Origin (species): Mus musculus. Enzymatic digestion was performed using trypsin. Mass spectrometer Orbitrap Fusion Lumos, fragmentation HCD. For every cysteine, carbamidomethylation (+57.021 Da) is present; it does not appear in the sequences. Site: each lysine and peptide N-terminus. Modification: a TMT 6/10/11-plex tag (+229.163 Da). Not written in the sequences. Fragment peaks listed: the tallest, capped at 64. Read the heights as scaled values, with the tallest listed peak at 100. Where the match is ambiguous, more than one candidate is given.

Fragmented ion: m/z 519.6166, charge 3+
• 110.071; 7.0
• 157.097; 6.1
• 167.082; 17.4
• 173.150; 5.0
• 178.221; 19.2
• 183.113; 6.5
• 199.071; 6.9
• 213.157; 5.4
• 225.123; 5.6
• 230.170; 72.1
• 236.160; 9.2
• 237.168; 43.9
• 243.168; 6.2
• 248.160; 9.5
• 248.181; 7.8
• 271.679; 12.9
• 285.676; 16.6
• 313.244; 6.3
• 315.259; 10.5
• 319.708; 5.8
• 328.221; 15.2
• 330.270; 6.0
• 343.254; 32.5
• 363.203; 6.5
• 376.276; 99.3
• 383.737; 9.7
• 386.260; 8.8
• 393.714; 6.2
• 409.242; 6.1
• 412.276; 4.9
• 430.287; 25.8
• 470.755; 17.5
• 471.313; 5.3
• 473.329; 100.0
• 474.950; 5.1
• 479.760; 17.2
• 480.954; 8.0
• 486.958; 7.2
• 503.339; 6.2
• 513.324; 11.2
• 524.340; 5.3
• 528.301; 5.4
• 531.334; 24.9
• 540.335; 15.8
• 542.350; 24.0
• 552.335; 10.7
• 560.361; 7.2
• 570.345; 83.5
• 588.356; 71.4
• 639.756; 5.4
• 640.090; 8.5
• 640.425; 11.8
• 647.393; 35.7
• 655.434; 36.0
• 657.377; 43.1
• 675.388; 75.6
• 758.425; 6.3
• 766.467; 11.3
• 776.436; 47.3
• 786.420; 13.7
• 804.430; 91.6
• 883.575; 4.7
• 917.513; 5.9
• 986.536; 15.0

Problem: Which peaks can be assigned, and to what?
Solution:
- 230.170: whole tag
- 237.168: y2++
- 271.679: y3-H3PO4++
- 315.259: a1
- 328.221: y4-H3PO4++
- 343.254: b1
- 376.276: y1
- 412.276: b2-H2O
- 430.287: b2
- 473.329: y2
- 486.958: precursor-H3PO4+++
- 503.339: a3
- 513.324: b3-H2O
- 531.334: b3
- 542.350: y3-H3PO4
- 560.361: a4
- 570.345: b4-H2O
- 588.356: b4
- 647.393: a5
- 655.434: y4-H3PO4
- 657.377: b5-H2O
- 675.388: b5
- 776.436: a6
- 786.420: b6-H2O
- 804.430: b6
- 917.513: b7
- 986.536: b8-H3PO4

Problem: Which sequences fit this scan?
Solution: LSTGSELS(+79.97)PK (very high)

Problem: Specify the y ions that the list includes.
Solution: y1 and y2.